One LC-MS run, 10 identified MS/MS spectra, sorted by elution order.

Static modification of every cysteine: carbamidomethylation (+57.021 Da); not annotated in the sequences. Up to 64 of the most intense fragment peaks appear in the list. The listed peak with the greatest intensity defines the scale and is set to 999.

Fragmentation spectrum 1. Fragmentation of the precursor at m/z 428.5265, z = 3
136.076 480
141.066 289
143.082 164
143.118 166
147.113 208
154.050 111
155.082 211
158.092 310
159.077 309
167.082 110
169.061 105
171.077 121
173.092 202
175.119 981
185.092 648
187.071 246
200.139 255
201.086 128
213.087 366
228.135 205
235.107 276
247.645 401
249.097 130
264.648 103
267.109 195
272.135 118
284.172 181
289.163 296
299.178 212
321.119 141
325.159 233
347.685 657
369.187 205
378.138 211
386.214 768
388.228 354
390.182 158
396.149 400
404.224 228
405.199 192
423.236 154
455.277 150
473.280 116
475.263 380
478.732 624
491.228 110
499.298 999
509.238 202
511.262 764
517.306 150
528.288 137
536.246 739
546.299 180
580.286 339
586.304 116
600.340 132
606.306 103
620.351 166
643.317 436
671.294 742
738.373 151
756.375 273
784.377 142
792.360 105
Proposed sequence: DPDFDAEYRR - 0.99
From protein: Tryptophan synthase beta chain (trpB, Q1LKI2)
Stretches of unproven order: A6-E7, Y8-R9
Peak identities: 136.076 Y immonium; 158.092 y1-NH3; 175.119 y1; 185.092 a2; 213.087 b2; 247.645 y3++; 347.685 y5++; 390.182 y9+++; 405.199 y6++; 478.732 y7++; 536.246 y8++; 792.360 y6-NH3
Likely interfering peptide: EHELLNASVNR, charge 3, m/z 427.89; its peaks: 267.109 b2; 289.163 y2; 388.228 y3; 396.149 b3; 475.263 y4; 509.238 b4; 546.299 y5

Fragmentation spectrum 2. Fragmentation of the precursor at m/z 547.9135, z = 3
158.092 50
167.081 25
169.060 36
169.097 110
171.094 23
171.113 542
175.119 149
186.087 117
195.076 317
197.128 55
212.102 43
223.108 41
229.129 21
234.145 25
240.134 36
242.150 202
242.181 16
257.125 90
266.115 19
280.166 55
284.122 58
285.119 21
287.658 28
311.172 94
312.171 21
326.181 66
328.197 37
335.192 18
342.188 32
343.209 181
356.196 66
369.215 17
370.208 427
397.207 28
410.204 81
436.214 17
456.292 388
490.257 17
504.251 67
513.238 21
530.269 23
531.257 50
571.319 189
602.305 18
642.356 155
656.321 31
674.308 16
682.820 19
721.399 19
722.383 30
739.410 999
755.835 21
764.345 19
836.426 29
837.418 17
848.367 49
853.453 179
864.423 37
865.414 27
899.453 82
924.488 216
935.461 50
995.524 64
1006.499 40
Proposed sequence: GRQPYQPCFDAM(+15.99)R - 0.90
From protein: Octanoyltransferase (lipB, Q1LSD0)
Stretches of unproven order: G1-Q3, P4-Y5, Q6-M12
Peak identities: 158.092 y1-NH3; 175.119 y1; 342.188 b3; 602.305 b5; 848.367 y7-CH4SO
Likely interfering peptide: VAANPADLPAR, charge 2, m/z 547.80; its peaks: 171.113 b2; 242.150 b3; 343.209 y3; 456.292 y4; 571.319 y5; 642.356 y6; 739.410 y7; 853.453 y8; 924.488 y9; 995.524 y10

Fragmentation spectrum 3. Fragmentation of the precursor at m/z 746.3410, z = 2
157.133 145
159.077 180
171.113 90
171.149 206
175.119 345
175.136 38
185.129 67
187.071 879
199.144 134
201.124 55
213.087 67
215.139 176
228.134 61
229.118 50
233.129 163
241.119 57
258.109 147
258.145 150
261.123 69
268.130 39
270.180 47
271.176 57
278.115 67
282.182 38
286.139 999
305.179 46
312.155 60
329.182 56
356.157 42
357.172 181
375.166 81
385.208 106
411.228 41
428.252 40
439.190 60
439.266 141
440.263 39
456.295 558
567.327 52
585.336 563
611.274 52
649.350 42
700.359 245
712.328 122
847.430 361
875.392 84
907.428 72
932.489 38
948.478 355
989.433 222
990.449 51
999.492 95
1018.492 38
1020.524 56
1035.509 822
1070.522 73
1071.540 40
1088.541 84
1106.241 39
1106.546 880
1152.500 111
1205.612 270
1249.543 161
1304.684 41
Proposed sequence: EIPYNYTSFSDR - 0.90
From protein: Fe-S oxidoreductase FAD/FMN-containing dehydrogenase oxidoreductase protein (Rmet_0367, Q1LRH3)
Stretches of unproven order: E1-I2, S8-D11
Peak identities: 175.119 y1; 215.139 a2; 611.274 y5; 712.328 y6; 875.392 y7; 989.433 y8; 1152.500 y9; 1249.543 y10
Likely interfering peptide: GEVVASTFDEPAIR, charge 2, m/z 745.88; its peaks: 187.071 b2; 286.139 b3; 385.208 b4; 456.295 y4; 585.336 y5; 700.359 y6; 847.430 y7; 948.478 y8; 1035.509 y9; 1106.546 y10; 1205.612 y11; 1304.684 y12

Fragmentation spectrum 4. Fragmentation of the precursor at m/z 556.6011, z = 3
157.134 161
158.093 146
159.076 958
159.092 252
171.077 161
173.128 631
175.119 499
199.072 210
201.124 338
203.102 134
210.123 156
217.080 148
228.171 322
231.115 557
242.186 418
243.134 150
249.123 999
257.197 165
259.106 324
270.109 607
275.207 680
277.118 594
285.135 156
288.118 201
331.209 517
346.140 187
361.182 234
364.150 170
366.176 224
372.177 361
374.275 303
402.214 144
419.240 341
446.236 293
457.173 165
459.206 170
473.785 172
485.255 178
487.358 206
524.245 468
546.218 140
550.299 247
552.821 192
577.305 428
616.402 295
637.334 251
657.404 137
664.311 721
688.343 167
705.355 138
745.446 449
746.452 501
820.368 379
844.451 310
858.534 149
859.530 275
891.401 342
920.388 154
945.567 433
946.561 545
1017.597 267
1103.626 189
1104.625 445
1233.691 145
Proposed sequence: TVFHGYDALSMDGVR - 0.99
From protein: Alanine--tRNA ligase (alaS, Q1LQ59)
Stretches of unproven order: T1-V2, F3-H4, G5-D7, S10-M11, G13-V14
Peak identities: 158.093 y1-NH3; 173.128 a2; 175.119 y1; 201.124 b2; 331.209 y3; 446.236 y4; 485.255 b4; 664.311 y6; 820.368 b7; 891.401 b8
Likely interfering peptide: GTEFESASLEEIVKK, charge 3, m/z 556.29; its peaks: 159.076 b2; 275.207 y2; 288.118 b3; 374.275 y3; 487.358 y4; 616.402 y5; 745.446 y6; 858.534 y7; 945.567 y8; 1103.626 y10

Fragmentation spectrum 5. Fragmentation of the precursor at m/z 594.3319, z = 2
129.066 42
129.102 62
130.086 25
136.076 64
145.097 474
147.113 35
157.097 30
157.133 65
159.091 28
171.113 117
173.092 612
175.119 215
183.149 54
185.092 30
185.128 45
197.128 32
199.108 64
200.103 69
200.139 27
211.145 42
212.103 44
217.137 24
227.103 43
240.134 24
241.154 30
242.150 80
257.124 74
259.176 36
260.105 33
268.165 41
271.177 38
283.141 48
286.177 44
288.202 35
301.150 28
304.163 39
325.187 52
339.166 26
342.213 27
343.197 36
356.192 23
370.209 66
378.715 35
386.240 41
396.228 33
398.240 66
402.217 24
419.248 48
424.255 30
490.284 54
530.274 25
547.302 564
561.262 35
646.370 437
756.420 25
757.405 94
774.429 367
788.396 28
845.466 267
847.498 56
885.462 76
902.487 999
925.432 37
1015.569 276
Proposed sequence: TALGAQVGAMLR - 0.99
From protein: PhnB-like domain-containing protein (Rmet_5925, Q1LAP2)
Stretches of unproven order: T1-A2
Peak identities: 129.066 GA internal; 129.102 VG-CO internal; 145.097 a2; 157.097 VG internal; 157.133 AL-CO internal; 171.113 LG internal; 173.092 b2; 175.119 y1; 185.128 AL internal; 200.103 AQ internal; 242.150 ALG internal; 257.124 GAQ internal; 260.105 GAM internal; 268.165 b3-H2O; 271.177 y2-NH3; 286.177 b3; 288.202 y2; 325.187 b4-H2O; 343.197 b4; 356.192 GAQV internal; 370.209 LGAQ internal; 396.228 b5-H2O; 402.217 y3-NH3; 419.248 y3; 490.284 y4; 530.274 y5-NH3; 547.302 y5; 646.370 y6; 757.405 y7-NH3; 774.429 y7; 845.466 y8; 885.462 y9-NH3; 902.487 y9; 1015.569 y10

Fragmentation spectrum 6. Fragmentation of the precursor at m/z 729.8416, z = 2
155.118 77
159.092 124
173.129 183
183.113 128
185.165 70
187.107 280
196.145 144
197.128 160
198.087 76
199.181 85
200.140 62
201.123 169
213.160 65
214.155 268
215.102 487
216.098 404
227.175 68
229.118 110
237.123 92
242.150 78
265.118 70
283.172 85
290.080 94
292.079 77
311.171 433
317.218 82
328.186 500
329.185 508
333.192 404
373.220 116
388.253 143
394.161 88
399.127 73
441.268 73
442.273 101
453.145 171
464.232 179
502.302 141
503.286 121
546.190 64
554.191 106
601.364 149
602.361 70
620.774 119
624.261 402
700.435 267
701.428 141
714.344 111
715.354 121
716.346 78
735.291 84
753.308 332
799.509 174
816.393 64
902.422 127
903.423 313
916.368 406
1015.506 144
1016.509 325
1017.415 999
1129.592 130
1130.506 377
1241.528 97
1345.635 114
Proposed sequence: LSQITYECMWK - 0.99
From protein: Methionine aminopeptidase (map, Q1LNF9)
Stretches of unproven order: L1-S2, W10-K11
Peak identities: 159.092 W immonium; 173.129 a2; 183.113 b2-H2O; 198.087 SQ-H2O internal; 201.123 b2; 214.155 QI-CO internal; 216.098 SQ internal; 237.123 TY-CO internal; 242.150 QI internal; 265.118 TY internal; 290.080 EC internal; 292.079 CM internal; 311.171 b3-H2O; 329.185 b3; 333.192 y2; 394.161 TYE internal; 453.145 YEC internal; 464.232 y3; 554.191 TYEC internal; 620.774 y9-H2O++; 624.261 y4; 735.291 y5-H2O; 753.308 y5; 916.368 y6; 1017.415 y7; 1130.506 y8; 1241.528 y9-NH3
Likely interfering peptide: DVLIISTPEDTPR, charge 2, m/z 728.39; its peaks: 215.102 b2; 328.186 b3; 373.220 y3; 441.268 b4; 714.344 y6; 902.422 y8; 1015.506 y9

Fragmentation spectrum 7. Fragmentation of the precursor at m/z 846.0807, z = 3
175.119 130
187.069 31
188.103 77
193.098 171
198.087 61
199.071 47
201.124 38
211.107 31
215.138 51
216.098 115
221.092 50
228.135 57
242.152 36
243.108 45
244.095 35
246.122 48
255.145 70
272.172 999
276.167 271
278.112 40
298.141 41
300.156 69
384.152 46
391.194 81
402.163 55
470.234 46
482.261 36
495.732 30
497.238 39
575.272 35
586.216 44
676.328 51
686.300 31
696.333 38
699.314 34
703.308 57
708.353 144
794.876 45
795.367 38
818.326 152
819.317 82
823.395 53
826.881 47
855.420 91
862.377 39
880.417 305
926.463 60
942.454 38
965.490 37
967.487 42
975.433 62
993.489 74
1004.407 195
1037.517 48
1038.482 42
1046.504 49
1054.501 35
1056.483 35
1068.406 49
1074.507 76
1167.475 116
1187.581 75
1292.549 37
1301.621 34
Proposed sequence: GYGTGGTMHLVINNQIGFTTSDPR - 0.99
From protein: 2-oxoglutarate dehydrogenase E1 component (sucA, Q1LLP7)
Stretches of unproven order: G1-Y2, T4-L10, T20-D22
Peak identities: 175.119 y1; 193.098 a2; 198.087 GTG-H2O internal; 216.098 GTG internal; 221.092 b2; 228.135 IN internal; 242.152 QI internal; 243.108 NQ internal; 255.145 y2-NH3; 272.172 y2; 278.112 b3; 470.234 INNQ internal; 575.272 y5; 676.328 y6; 708.353 b14++; 823.395 y7; 880.417 y8; 975.433 b10; 993.489 y9; 1046.504 a11; 1056.483 b11-H2O; 1074.507 b11; 1187.581 b12; 1301.621 b13

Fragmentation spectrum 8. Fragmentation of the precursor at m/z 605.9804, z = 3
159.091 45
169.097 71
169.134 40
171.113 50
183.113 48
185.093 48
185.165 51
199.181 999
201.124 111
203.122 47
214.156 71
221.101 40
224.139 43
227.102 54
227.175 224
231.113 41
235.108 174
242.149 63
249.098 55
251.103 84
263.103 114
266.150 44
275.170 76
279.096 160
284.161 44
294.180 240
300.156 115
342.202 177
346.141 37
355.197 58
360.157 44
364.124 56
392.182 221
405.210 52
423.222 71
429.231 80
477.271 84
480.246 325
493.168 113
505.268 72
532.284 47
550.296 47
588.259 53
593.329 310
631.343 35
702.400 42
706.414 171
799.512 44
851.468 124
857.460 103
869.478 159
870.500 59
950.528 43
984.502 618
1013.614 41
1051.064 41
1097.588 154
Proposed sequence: QIPSVAFTDPEVAWAGK - 0.90
From protein: Dihydrolipoyl dehydrogenase (lpdA, Q1LP41)
Stretches of unproven order: Q1-I2, P3-D9, P10-V12, A13-W14, A15-K17
Peak identities: 159.091 W immonium; 214.156 a2; 224.139 b2-H2O; 242.149 b2; 275.170 y3; 429.231 y8++; 532.284 y5; 857.460 y8
Likely interfering peptide: IIDYIIGEFK, charge 2, m/z 605.84; its peaks: 227.175 b2; 294.180 y2; 342.202 b3; 423.222 y3; 480.246 y4; 505.268 b4; 593.329 y5; 706.414 y6; 869.478 y7; 984.502 y8; 1097.588 y9

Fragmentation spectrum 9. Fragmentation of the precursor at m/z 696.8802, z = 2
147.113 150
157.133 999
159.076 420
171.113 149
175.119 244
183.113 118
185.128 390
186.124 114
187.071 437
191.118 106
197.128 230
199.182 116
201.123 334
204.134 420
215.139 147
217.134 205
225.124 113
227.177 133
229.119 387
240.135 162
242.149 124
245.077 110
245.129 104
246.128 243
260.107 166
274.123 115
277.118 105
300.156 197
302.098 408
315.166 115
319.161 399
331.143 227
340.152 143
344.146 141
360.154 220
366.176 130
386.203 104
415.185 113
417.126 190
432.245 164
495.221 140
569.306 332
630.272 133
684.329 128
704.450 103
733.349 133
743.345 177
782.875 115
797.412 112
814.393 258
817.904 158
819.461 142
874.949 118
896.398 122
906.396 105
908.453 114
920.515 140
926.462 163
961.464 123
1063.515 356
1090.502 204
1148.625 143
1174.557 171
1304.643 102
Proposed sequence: PFDLTDIAVFVR - 0.90
From protein: Transcriptional regulator, LysR-family (Rmet_0743, Q1LQE7)
Stretches of unproven order: P1-F2, I7-V11
Peak identities: 175.119 y1; 217.134 a2; 245.129 b2; 360.154 b3; 704.450 y6; 819.461 y7; 920.515 y8; 1148.625 y10
Likely interfering peptide: ALDEKGEAFELDADDLLAVCIQHEIDHLDGK, charge 5, m/z 696.74; its peaks: 147.113 y1; 185.128 b2; 204.134 y2; 300.156 b3; 319.161 y3; 432.245 y4; 569.306 y5; 684.329 y6; 797.412 y7; 814.393 b8; 961.464 b9; 1063.515 y9; 1090.502 b10

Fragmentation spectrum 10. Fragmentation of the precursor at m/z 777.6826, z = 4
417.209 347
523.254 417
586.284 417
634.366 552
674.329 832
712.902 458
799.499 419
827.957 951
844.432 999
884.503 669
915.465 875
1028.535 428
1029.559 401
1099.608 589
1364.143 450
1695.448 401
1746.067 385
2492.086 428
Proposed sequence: HVRPPLVPLAADASTELLQALAGIPAMEAR - 0.90
From protein: Dihydrodipicolinate synthetase (Rmet_5202, Q1LCR5)
Stretches of unproven order: H1-V7, P8-S14, T15-E16, L18-Q19, A20-L21, G23-I24, P25-R30
Peak identities: 674.329 y6; 712.902 b14++; 799.499 b7; 827.957 b16++; 844.432 y8; 884.503 b17++; 915.465 y9; 1099.608 y11

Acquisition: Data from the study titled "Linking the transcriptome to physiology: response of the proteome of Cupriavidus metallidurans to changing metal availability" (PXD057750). Origin (species): Cupriavidus metallidurans CH34. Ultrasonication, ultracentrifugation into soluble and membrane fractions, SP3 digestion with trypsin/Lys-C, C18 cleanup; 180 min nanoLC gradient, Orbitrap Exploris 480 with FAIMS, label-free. The proteins had been digested by trypsin. Mass spectrometer: Orbitrap Exploris 480. Fragmentation method: HCD.